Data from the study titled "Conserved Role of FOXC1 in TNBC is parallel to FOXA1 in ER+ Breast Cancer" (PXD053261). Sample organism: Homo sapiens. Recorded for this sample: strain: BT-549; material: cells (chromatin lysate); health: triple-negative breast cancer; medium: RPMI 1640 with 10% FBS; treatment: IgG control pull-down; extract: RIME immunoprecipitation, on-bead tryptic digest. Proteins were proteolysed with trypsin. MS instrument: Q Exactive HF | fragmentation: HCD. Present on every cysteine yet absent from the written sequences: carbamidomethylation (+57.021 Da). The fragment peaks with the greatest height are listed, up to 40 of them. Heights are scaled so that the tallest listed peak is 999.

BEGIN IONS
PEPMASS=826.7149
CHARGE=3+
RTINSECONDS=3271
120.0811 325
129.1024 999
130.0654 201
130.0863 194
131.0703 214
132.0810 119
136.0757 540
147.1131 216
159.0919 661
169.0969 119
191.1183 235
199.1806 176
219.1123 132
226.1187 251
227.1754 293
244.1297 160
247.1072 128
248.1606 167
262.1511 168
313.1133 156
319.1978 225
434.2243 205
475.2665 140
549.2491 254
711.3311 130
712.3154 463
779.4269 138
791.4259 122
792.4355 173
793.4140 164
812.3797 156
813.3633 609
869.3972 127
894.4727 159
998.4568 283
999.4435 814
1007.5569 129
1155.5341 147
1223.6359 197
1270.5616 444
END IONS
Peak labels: imm(F) 120.0811, y1-H2O 129.1024, y1-NH3 130.0863, imm(Y) 136.0757, y1 147.1131, imm(W) 159.0919, a2 191.1183, b2 219.1123, y2 248.1606, y3 319.1978, y4 434.2243, b4 475.2665, y5 549.2491, y6 712.3154, y7 813.3633, y8 999.4435, y10 1155.5341, y11 1270.5616
Plausible peptides: {"AFKQYANDNGVDGVWTYDDATK": "99%"}
Modified residues: none | Chemical formula: C110H156N28O38 | Precursor error: +3.8 ppm | Explained intensity: 64% | Protein: Immunoglobulin G-binding protein G (spg, P06654) | Measured neutral mass: 2477.123 Da | Order not fixed by the main ion series: A1-F2, K3-Q4, Y5-V11, G13-V14